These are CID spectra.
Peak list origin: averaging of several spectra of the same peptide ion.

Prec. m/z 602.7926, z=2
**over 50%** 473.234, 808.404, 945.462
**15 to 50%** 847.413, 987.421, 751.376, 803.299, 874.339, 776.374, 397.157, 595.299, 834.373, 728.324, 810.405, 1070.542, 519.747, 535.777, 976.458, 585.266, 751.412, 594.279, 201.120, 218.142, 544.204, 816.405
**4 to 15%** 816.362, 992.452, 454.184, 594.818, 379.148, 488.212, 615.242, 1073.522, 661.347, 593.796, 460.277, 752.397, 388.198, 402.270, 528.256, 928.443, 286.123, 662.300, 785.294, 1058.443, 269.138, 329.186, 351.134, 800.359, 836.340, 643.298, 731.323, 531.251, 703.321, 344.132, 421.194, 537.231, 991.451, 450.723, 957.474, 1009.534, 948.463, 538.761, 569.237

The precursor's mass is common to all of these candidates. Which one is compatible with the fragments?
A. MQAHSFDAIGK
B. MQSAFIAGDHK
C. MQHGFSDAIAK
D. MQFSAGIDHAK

C, peptide MQHGFSDAIAK.

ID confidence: confident, 99%
Matched peaks: 218.14 y2, 402.27 y4, 751.38 y7, 808.40 y8, 945.46 y9, 473.23 y9++, 1073.52 y10, 397.16 b3, 454.18 b4, 803.30 b7, 874.34 b8, 987.42 b9, 1058.44 b10, 201.12 y2-NH3, 928.44 y9-NH3, 528.26 y10-H2O++, 379.15 b3-H2O, 785.29 b7-H2O, 594.28 precursor-NH3++